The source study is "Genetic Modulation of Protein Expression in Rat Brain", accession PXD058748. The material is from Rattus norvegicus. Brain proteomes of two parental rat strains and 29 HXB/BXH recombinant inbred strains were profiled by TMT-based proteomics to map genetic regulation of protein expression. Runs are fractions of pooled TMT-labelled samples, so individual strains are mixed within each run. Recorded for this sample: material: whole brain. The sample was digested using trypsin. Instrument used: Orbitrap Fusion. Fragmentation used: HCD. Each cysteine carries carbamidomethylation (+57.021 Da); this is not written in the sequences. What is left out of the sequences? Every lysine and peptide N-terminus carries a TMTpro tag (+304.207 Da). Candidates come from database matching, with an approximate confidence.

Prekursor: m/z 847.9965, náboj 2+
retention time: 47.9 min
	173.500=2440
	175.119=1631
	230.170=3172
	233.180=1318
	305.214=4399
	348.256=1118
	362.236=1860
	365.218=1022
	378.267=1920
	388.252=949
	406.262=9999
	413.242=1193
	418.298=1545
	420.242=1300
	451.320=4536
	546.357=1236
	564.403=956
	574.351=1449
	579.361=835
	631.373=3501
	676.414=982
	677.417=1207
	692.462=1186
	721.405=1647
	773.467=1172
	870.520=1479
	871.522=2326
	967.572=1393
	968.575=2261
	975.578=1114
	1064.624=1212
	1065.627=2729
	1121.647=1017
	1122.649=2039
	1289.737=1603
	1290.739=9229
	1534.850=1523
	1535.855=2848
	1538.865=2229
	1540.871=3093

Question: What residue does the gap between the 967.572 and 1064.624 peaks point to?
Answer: The difference is 97.052, which corresponds to proline (P), residue mass 97.053.

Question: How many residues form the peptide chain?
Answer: Residues: 14.

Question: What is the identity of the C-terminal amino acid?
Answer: R (arginine).

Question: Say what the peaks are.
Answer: 175.119 -> y1 +R; 579.361 -> y5; 676.414 -> y6 +P; 773.467 -> y7 +P; 870.520 -> y8 +P; 967.572 -> y9 +P; 1064.624 -> y10 +P; 1121.647 -> y11 +G; 1289.737 -> y13 +PA; 406.262 -> b1 +T; 574.351 -> b3 +PA; 631.373 -> b4 +G; 378.267 -> a1; 546.357 -> a3; 305.214 -> intact tag

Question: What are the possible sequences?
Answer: TPAGPPPPPPPPLR
Reliability: secure

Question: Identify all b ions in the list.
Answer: b1, b3 and b4.

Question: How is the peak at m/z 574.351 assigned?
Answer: m/z 574.351, ion b3, the first 3 residues (TPA), charge 1+.